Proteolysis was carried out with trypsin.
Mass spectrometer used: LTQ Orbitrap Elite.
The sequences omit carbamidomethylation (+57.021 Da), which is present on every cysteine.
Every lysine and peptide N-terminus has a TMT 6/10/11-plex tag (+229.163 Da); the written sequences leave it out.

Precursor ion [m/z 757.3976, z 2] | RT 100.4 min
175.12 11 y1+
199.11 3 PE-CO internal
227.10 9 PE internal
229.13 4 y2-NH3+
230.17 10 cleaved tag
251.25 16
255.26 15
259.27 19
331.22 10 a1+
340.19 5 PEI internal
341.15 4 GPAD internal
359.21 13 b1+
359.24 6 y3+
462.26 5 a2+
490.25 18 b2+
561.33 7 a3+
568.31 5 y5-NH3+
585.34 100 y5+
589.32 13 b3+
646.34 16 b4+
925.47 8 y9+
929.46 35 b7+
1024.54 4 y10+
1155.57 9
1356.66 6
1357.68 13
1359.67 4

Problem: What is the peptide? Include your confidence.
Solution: EMVGPADPEIAR
Match probability: 0.99

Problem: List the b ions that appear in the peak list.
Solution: b1, b2, b3, b4 and b7.

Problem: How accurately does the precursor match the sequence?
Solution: m/z (calc) = 757.3977; error = -0.2 ppm.

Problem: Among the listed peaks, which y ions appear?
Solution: y1, y3, y5, y9 and y10.

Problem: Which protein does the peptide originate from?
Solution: Nucleoside-diphosphate kinase (MGAL_10B068071, A0A8B6C6M3), residues 323 to 334.